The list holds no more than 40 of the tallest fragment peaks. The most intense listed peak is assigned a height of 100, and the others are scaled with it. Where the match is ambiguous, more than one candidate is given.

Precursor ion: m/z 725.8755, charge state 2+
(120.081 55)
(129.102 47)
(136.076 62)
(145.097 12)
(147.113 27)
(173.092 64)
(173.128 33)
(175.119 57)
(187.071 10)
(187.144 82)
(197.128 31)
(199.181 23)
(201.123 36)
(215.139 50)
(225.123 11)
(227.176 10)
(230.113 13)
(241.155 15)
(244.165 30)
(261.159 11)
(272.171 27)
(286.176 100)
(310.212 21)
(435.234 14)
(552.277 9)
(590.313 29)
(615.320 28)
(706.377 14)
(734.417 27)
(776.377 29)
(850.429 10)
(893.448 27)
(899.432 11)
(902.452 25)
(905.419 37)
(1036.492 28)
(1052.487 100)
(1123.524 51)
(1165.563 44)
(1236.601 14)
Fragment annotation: 147.113 = y1, 590.313 = y6, 776.377 = y8, 905.419 = y9, 1052.487 = y10, 1165.563 = y11, 173.092 = b2, 286.176 = b3, 129.102 = y1-H2O, 145.097 = a2, 120.081 = Imm-F
Putative peptide: TAIIFEADGGEVTK
Certainty: near certain
Chemical formula: C64H103N15O23
Mass error: +0.9 ppm
Explained intensity: 41%
Measured neutral mass: 1449.736 Da
Residues the ladder does not order: T1-A2, A7-D8, G9-T13

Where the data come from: The proteins underwent trypsin digestion. The spectra were recorded on Q Exactive HF.